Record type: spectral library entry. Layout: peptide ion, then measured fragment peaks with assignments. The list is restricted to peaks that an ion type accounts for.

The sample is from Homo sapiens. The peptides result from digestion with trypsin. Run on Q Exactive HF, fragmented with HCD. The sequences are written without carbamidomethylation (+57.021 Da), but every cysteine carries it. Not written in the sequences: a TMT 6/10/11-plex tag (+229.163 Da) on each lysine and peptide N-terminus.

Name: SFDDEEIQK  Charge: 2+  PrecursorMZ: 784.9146
1) 1252.628 Th / 307 y8
2) 1193.551 Th / 628 b8
3) 1105.556 Th / 288 y7
4) 1065.493 Th / 1042 b7
5) 1037.500 Th / 403 a7
6) 990.530 Th / 910 y6
7) 952.410 Th / 3757 b6
8) 934.401 Th / 279 b6-H2O
9) 924.415 Th / 1490 a6
10) 875.504 Th / 870 y5
11) 857.493 Th / 260 y5-H2O
12) 823.366 Th / 1762 b5
13) 795.373 Th / 613 a5
14) 775.907 Th / 345 precursor-H2O²⁺
15) 746.461 Th / 651 y4
16) 728.449 Th / 169 y4-H2O
17) 694.324 Th / 3907 b4
18) 676.313 Th / 157 b4-H2O
19) 617.418 Th / 1400 y3
20) 579.298 Th / 2780 b3
21) 504.334 Th / 1886 y2
22) 489.146 Th / 256 internal DDEE
23) 487.308 Th / 617 y2-NH3
24) 486.323 Th / 367 y2-H2O
25) 464.270 Th / 658 b2
26) 436.275 Th / 670 a2
27) 378.129 Th / 176 internal FDD
28) 376.276 Th / 3269 y1
29) 374.119 Th / 251 internal DEE
30) 360.104 Th / 165 internal DDE
31) 317.202 Th / 1805 b1
32) 289.207 Th / 959 a1
33) 259.092 Th / 249 internal EE
34) 245.077 Th / 257 internal DE
35) 230.170 Th / 9999 tag ion
36) 120.081 Th / 381 Imm-F
Confidence: confident

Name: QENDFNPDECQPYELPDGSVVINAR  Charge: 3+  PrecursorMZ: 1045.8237
1) 1529.796 Th / 1693 y14
2) 1318.573 Th / 724 b9
3) 1269.681 Th / 767 y12
4) 1251.671 Th / 296 y12-H2O
5) 1189.533 Th / 1461 b8
6) 1140.638 Th / 1866 y11
7) 1074.505 Th / 315 b7
8) 1027.553 Th / 9999 y10
9) 1010.527 Th / 427 y10-NH3
10) 1009.541 Th / 420 y10-H2O
11) 977.453 Th / 9926 b6
12) 960.426 Th / 918 b6-NH3
13) 959.441 Th / 477 b6-H2O
14) 949.457 Th / 1633 a6
15) 930.499 Th / 967 y9
16) 863.409 Th / 3291 b5
17) 835.415 Th / 1025 a5
18) 815.473 Th / 7572 y8
19) 758.451 Th / 339 y7
20) 716.341 Th / 7592 b4
21) 699.313 Th / 357 b4-NH3
22) 698.330 Th / 366 b4-H2O
23) 671.419 Th / 649 y6
24) 630.219 Th / 821 internal PDECQ
25) 601.314 Th / 1009 b3
26) 572.352 Th / 1400 y5
27) 555.278 Th / 929 internal PDGSVV
28) 503.250 Th / 551 internal PYEL
29) 502.160 Th / 550 internal PDEC
30) 487.271 Th / 1587 b2
31) 473.283 Th / 1539 y4
32) 459.276 Th / 340 a2
33) 456.209 Th / 655 internal PDGSV
34) 406.197 Th / 460 internal YEL
35) 390.166 Th / 3650 internal PYE
36) 360.199 Th / 1291 y3
37) 359.156 Th / 545 internal DGSV
38) 358.229 Th / 1710 b1
39) 357.140 Th / 680 internal PDGS
40) 343.197 Th / 414 internal GSVV
41) 343.172 Th / 602 y3-NH3
42) 342.129 Th / 2693 internal PDE
43) 330.233 Th / 498 a1
44) 324.119 Th / 309 internal PDE-H2O
45) 293.113 Th / 1393 internal YE
46) 290.080 Th / 530 internal EC
47) 289.096 Th / 1274 internal CQ
48) 272.070 Th / 1032 internal EC-H2O
49) 270.108 Th / 1236 internal PDG
50) 261.123 Th / 4431 internal PY
51) 246.156 Th / 749 y2
52) 233.128 Th / 5473 internal PY-CO
53) 230.170 Th / 2463 tag ion
54) 229.129 Th / 294 y2-NH3
55) 226.119 Th / 425 internal QP
56) 213.087 Th / 4587 internal PD
57) 186.087 Th / 338 internal NA
58) 185.092 Th / 1030 internal PD-CO
59) 175.119 Th / 1760 y1
60) 158.092 Th / 561 y1-NH3
61) 136.076 Th / 2170 Imm-Y
62) 133.043 Th / 933 Imm-C(cam)
63) 120.081 Th / 1554 Imm-F
Confidence: confident

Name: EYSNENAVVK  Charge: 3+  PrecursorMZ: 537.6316
1) 1037.473 Th / 514 b7
2) 1009.477 Th / 220 a7
3) 966.436 Th / 1827 b6
4) 949.405 Th / 288 b6-NH3
5) 938.441 Th / 342 a6
6) 852.393 Th / 3296 b5
7) 835.368 Th / 281 b5-NH3
8) 824.398 Th / 1340 a5
9) 723.351 Th / 3838 b4
10) 706.324 Th / 267 b4-NH3
11) 705.339 Th / 539 b4-H2O
12) 695.355 Th / 862 a4
13) 645.449 Th / 589 y4
14) 609.308 Th / 2539 b3
15) 591.297 Th / 1531 b3-H2O
16) 581.312 Th / 615 a3
17) 574.412 Th / 2348 y3
18) 522.276 Th / 3427 b2
19) 504.265 Th / 242 b2-H2O
20) 494.281 Th / 855 a2
21) 475.344 Th / 9999 y2
22) 376.275 Th / 6523 y1
23) 359.212 Th / 3825 b1
24) 331.217 Th / 989 a1
25) 244.093 Th / 574 internal NE
26) 230.170 Th / 4226 tag ion
27) 226.082 Th / 976 internal NE-H2O
28) 186.087 Th / 245 internal NA
29) 158.092 Th / 762 internal NA-CO
30) 136.076 Th / 2121 Imm-Y
Confidence: confident

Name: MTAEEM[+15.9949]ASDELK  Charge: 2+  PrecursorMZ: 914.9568
1) 1404.704 Th / 405 y11-CH4SO
2) 1389.639 Th / 306 b11-CH4SO
3) 1303.662 Th / 262 y10-CH4SO
4) 1277.561 Th / 488 b10-CH4SO iso1
5) 1276.557 Th / 458 b10-CH4SO
6) 1232.620 Th / 305 y9-CH4SO
7) 1147.514 Th / 835 b9-CH4SO
8) 1103.578 Th / 397 y8-CH4SO
9) 974.535 Th / 706 y7-CH4SO
10) 945.455 Th / 485 b7-CH4SO
11) 891.497 Th / 701 y6
12) 883.459 Th / 2022 precursor-CH4SO²⁺ iso1
13) 882.958 Th / 1693 precursor-CH4SO²⁺
14) 874.417 Th / 745 b6-CH4SO
15) 820.461 Th / 601 y5
16) 791.380 Th / 2018 b5
17) 763.385 Th / 944 a5
18) 733.429 Th / 774 y4
19) 662.338 Th / 2199 b4
20) 634.343 Th / 782 a4
21) 618.402 Th / 2421 y3
22) 600.393 Th / 366 y3-H2O
23) 533.295 Th / 1379 b3
24) 505.301 Th / 567 a3
25) 489.360 Th / 1402 y2
26) 462.258 Th / 1573 b2
27) 444.247 Th / 243 b2-H2O
28) 434.263 Th / 450 a2
29) 376.276 Th / 4144 y1
30) 361.210 Th / 1833 b1
31) 333.215 Th / 1318 a1
32) 230.170 Th / 9999 tag ion
Confidence: confident

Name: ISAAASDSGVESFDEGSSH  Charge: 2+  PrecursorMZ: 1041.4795
1) 1305.654 Th / 224 b12 iso1
2) 1304.650 Th / 191 b12
3) 1286.643 Th / 218 b12-H2O
4) 1217.620 Th / 668 b11
5) 1088.578 Th / 834 b10
6) 1060.585 Th / 541 a10
7) 989.510 Th / 2539 b9
8) 971.498 Th / 675 b9-H2O
9) 932.488 Th / 815 b8
10) 904.494 Th / 145 a8
11) 865.331 Th / 221 y8
12) 845.456 Th / 2527 b7
13) 827.447 Th / 224 b7-H2O
14) 778.300 Th / 186 y7
15) 730.429 Th / 798 b6
16) 702.433 Th / 199 a6
17) 643.397 Th / 2322 b5
18) 631.232 Th / 492 y6
19) 615.403 Th / 241 a5
20) 572.361 Th / 3005 b4
21) 544.365 Th / 465 a4
22) 516.205 Th / 617 y5
23) 501.323 Th / 2622 b3
24) 498.194 Th / 1129 y5-H2O
25) 483.313 Th / 275 b3-H2O
26) 473.328 Th / 815 a3
27) 430.286 Th / 2158 b2
28) 412.275 Th / 221 b2-H2O
29) 402.291 Th / 203 a2
30) 387.162 Th / 1429 y4
31) 369.151 Th / 338 y4-H2O
32) 350.134 Th / 364 internal SFD
33) 343.254 Th / 2168 b1
34) 330.141 Th / 743 y3
35) 315.259 Th / 2079 a1
36) 312.130 Th / 201 y3-H2O
37) 302.098 Th / 309 internal DEG
38) 284.088 Th / 183 internal DEG-H2O
39) 274.103 Th / 198 internal ASD
40) 263.102 Th / 292 internal FD
41) 256.093 Th / 233 internal ASD-H2O
42) 245.077 Th / 643 internal DE
43) 243.109 Th / 3166 y2
44) 235.107 Th / 270 internal SF
45) 230.170 Th / 5449 tag ion
46) 230.113 Th / 221 internal SAA
47) 229.118 Th / 197 internal VE
48) 225.098 Th / 2209 y2-H2O
49) 217.097 Th / 136 internal SF-H2O
50) 217.082 Th / 379 internal ES
51) 207.113 Th / 325 internal SF-CO
52) 203.066 Th / 173 internal SD
53) 199.071 Th / 277 internal ES-H2O
54) 187.071 Th / 165 internal EG
55) 185.055 Th / 133 internal SD-H2O
56) 159.076 Th / 134 internal SA
57) 157.097 Th / 159 internal GV
58) 156.077 Th / 9999 y1
59) 145.061 Th / 167 internal SG
60) 120.081 Th / 1184 Imm-F
61) 110.072 Th / 7280 Imm-H
Confidence: confident

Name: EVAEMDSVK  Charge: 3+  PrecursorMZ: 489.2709
1) 973.451 Th / 388 b7-H2O
2) 904.429 Th / 882 b6
3) 789.402 Th / 514 b5
4) 761.406 Th / 116 a5
5) 677.403 Th / 946 y4
6) 659.393 Th / 429 y4-H2O
7) 658.361 Th / 5721 b4
8) 640.350 Th / 150 b4-H2O
9) 630.366 Th / 1520 a4
10) 562.376 Th / 1891 y3
11) 544.365 Th / 111 y3-H2O
12) 529.318 Th / 4473 b3
13) 501.323 Th / 539 a3
14) 475.344 Th / 1844 y2
15) 458.281 Th / 3647 b2
16) 430.286 Th / 978 a2
17) 376.275 Th / 9999 y1
18) 359.248 Th / 322 y1-NH3
19) 359.212 Th / 2701 b1
20) 331.217 Th / 790 a1
21) 247.075 Th / 399 internal MD
22) 230.170 Th / 4240 tag ion
23) 203.066 Th / 139 internal DS
24) 201.087 Th / 186 internal AE
25) 187.108 Th / 131 internal SV
26) 185.056 Th / 167 internal DS-H2O
27) 175.071 Th / 271 internal DS-CO
28) 159.113 Th / 881 internal SV-CO
Confidence: confident